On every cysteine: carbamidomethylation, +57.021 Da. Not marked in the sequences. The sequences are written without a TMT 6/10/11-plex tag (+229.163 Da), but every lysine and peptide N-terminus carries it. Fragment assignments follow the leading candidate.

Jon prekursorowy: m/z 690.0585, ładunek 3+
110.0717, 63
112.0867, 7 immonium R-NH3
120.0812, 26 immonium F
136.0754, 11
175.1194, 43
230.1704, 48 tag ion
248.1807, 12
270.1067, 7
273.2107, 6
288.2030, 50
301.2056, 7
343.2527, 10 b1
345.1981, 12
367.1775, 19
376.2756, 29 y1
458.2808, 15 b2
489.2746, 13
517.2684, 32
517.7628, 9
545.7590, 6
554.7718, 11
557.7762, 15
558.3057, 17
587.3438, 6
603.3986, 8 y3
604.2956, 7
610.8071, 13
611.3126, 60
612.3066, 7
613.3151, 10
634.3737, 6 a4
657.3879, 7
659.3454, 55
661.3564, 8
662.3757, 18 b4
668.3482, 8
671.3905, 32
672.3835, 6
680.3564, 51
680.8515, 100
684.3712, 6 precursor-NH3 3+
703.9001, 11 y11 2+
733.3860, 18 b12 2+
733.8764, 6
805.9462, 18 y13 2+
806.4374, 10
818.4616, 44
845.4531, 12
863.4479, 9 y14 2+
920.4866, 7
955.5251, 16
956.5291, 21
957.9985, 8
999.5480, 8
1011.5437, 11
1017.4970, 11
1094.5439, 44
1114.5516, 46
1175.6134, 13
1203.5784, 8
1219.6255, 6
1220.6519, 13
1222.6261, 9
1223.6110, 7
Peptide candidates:
1. LDGFPPGRPSPDNLK (prob. 90%)
Molecular formula: C88[13C]8H152N22[15N]2O26; Mass error: +0.9 ppm; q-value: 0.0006; Source protein: Extracellular matrix protein 1 (Ecm1, Q62894); Position in protein: 186-200; Observed mass: 2067.154 Da

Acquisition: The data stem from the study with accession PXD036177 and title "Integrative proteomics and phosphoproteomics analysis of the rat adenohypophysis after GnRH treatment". Sample organism: Rattus norvegicus. Experimental condition: material: adenohypophysis; multiplexed conditions: negative control and GnRH (gonadorelin) treated. Protein cleavage by trypsin. How were the spectra acquired? On Q Exactive HF, using HCD.